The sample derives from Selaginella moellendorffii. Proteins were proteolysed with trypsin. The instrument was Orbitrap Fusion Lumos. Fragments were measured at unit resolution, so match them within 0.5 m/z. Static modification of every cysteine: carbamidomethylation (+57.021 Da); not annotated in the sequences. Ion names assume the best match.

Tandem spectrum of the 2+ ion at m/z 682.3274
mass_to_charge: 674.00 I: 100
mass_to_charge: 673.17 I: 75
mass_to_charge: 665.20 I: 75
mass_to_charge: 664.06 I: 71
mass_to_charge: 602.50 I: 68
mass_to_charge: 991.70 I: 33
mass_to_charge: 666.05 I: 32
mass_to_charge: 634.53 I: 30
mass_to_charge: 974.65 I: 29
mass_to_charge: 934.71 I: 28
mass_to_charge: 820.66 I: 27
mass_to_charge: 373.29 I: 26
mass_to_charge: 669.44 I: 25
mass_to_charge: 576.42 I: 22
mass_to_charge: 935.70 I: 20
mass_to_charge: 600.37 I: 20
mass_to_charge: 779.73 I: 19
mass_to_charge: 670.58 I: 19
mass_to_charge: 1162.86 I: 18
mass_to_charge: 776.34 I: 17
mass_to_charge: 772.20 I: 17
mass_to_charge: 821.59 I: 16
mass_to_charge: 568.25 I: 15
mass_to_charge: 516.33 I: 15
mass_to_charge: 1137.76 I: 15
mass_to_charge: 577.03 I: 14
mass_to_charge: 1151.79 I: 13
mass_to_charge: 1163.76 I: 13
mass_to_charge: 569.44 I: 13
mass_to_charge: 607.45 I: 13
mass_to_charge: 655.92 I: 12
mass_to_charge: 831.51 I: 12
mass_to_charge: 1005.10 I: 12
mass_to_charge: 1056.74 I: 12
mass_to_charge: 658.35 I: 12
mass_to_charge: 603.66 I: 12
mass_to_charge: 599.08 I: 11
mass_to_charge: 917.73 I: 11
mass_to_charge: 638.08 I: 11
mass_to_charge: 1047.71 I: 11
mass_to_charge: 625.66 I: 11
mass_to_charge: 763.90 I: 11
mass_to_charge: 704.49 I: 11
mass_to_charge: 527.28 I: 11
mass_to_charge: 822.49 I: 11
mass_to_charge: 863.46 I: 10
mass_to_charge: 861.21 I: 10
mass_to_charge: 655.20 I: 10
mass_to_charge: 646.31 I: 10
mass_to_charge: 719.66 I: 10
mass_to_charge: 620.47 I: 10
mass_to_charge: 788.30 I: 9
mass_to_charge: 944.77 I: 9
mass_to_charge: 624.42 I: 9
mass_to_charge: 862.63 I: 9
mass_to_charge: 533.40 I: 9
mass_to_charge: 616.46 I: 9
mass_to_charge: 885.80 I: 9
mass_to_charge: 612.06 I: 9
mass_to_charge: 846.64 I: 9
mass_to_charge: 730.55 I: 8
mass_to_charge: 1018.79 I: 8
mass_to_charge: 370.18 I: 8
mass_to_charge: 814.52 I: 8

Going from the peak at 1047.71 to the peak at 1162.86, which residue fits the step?
The gap comes to 115.15. The residue that fits is aspartate (D), residue mass 115.03.

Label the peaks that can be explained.
mz,ion
533.40,y_5+
634.53,y_6+ +T
820.66,y_7+ +W
934.71,y_8+ +N
1047.71,y_9+ +L
1162.86,y_10+ +D
625.66,y_11++ +S
730.55,b_6+
831.51,b_7+ +T
944.77,b_8+ +L
527.28,b_5-NH3+
814.52,b_7-NH3+
1056.74,b_9-NH3+
673.17,precursor-H2O++
821.59,y_7+ isotope
935.70,y_8+ isotope
1163.76,y_10+ isotope

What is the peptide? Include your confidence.
NSDLNWTLEGSK
Estimated probability: 99%

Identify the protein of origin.
Jacalin-type lectin domain-containing protein (SELMODRAFT_417619, D8S316), residues 186 to 197 (shared; other genes: 1).